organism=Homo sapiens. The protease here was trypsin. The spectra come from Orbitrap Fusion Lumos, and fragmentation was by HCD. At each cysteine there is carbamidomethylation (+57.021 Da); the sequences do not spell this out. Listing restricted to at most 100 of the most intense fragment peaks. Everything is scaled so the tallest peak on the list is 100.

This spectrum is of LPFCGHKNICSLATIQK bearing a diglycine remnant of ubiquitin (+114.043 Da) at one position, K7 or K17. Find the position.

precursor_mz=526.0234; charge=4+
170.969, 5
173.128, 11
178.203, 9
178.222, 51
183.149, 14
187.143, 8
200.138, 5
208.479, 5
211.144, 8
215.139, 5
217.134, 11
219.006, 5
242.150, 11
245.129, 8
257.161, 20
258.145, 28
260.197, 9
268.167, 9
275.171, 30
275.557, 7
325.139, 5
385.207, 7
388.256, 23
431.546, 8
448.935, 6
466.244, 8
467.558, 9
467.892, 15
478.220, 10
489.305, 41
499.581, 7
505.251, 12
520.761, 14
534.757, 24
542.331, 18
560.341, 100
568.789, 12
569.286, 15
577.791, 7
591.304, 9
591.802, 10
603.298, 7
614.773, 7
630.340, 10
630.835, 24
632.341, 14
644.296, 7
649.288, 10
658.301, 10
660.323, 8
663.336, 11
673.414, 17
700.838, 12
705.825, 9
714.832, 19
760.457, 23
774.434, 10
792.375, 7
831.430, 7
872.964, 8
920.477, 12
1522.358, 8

Take y2 at 275.171, y4 at 489.305 and y5 at 560.341: this evidence fits K7 and not K17. With the modification at K7, the peptide reads LPFCGHK(gg)NICSLATIQK.

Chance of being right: 99%
Matched peaks:
183.149,a2
187.143,TI-CO internal
211.144,b2
215.139,TI internal
217.134,PF-CO internal
242.150,IQ internal
245.129,PF internal
257.161,y2-H2O
258.145,y2-NH3
275.171,y2
388.256,y3
489.305,y4
534.757,b8++
542.331,y5-H2O
560.341,y5
591.304,b9++
591.802,b9++ 13C
663.336,y16+++
673.414,y6
705.825,b11-H2O++
714.832,b11++
760.457,y7
920.477,y8